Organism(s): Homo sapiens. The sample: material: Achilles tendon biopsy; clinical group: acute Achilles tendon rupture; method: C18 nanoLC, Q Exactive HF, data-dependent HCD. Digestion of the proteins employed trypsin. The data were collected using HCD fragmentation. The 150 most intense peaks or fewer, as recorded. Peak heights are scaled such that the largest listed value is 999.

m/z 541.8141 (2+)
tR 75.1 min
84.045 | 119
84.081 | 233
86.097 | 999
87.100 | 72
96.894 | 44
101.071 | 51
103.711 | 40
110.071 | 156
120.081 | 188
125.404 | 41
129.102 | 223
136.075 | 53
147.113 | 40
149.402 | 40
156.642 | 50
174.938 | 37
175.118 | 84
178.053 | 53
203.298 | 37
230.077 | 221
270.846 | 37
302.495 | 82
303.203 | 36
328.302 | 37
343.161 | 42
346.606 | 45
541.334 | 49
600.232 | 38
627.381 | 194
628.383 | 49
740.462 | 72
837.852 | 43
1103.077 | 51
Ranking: {"DNLIPAAQLK": 0.90}
Modified residues: none | Formula: C48H83N13O15 | Precursor error: +0.5 ppm | Bond coverage: 4 of 9 | Taxon: Homo sapiens | Observed mass: 1081.614 Da | Stretches of unproven order: D1-N2, P5-L9
Fragment matches: Imm-L/I = 86.10; Imm-K-NH3 = 84.08; y1-H2O = 129.10; b2 = 230.08; y6 = 627.38; Imm-Q-NH3 = 84.05; Imm-L/I isotope = 87.10; y7 = 740.46; Imm-Q = 101.07; y6 isotope = 628.38; b3 = 343.16; y1 = 147.11